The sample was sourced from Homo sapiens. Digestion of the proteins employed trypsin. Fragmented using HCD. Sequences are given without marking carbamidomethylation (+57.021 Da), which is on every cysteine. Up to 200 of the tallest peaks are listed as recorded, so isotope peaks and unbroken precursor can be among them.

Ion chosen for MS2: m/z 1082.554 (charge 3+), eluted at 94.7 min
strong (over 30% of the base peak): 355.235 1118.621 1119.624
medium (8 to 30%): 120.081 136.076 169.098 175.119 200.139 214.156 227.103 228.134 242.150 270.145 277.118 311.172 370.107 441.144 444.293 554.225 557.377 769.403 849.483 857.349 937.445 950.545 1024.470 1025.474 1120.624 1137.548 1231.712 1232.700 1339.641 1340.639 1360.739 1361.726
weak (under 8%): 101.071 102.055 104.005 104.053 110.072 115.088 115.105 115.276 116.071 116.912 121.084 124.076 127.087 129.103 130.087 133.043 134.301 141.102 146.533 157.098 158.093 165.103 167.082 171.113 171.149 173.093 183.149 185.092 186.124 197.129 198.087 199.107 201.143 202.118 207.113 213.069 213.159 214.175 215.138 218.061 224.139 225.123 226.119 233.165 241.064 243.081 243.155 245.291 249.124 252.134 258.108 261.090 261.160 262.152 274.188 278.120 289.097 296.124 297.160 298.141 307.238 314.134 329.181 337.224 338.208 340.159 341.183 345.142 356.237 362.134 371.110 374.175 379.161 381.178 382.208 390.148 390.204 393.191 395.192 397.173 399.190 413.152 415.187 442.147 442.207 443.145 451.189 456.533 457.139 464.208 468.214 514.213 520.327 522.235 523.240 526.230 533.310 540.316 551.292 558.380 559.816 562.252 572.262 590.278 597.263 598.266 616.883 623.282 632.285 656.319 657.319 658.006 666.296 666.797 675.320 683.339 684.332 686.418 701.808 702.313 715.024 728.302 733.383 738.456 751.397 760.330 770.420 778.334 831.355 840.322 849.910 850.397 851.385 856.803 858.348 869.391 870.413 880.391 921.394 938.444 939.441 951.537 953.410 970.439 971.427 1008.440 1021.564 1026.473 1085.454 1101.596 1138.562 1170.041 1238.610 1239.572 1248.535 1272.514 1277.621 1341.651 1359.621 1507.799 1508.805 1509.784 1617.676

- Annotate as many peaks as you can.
  m/z 101.07: a1
m/z 102.06: imm E
m/z 104.05: imm M
m/z 120.08: imm F
m/z 121.08: imm F 13C
m/z 136.08: imm Y
m/z 141.10: internal PA-CO
m/z 158.09: y1-NH3
m/z 169.10: internal PA
m/z 171.11: internal IG
m/z 173.09: internal AT
m/z 175.12: y1
m/z 199.11: internal TP
m/z 213.16: internal IV
m/z 214.16: a2
m/z 224.14: b2-H2O
m/z 225.12: b2-NH3
m/z 226.12: internal PAG
m/z 227.10: internal PE
m/z 233.17: internal LF-CO
m/z 242.15: b2
m/z 243.08: internal EM-H2O
m/z 243.16: b2 13C
m/z 249.12: internal FE-CO
m/z 252.13: internal TPA-H2O
m/z 258.11: internal QE
m/z 261.09: internal EM
m/z 261.16: internal LF
m/z 270.15: internal TPA
m/z 274.19: y2
m/z 277.12: internal FE
m/z 278.12: internal FE 13C
m/z 296.12: internal PES-H2O
m/z 314.13: internal PES
m/z 337.22: b3-H2O
m/z 338.21: b3-NH3
m/z 340.16: internal PAGN
m/z 355.24: b3
m/z 356.24: b3 13C
m/z 374.18: internal MEL
m/z 390.20: internal ELF
m/z 444.29: y4
m/z 551.29: y10-NH3++
m/z 557.38: y5
m/z 558.38: y5 13C
m/z 559.82: y10++
m/z 562.25: internal PATYE
m/z 597.26: internal PAGNQE
m/z 598.27: internal PAGNQE 13C
m/z 686.42: y6
m/z 751.40: b7-H2O
m/z 769.40: b7
m/z 849.48: y7
m/z 1021.56: y9
m/z 1101.60: y10-NH3
m/z 1118.62: y10
m/z 1119.62: y10 13C
m/z 1120.62: y10 13C2
m/z 1231.71: y11
m/z 1360.74: y12
m/z 1507.80: y13
m/z 1508.81: y13 13C

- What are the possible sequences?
  QLLPESTPAGNQEMELFELPATYEIGIVR - firm, 98%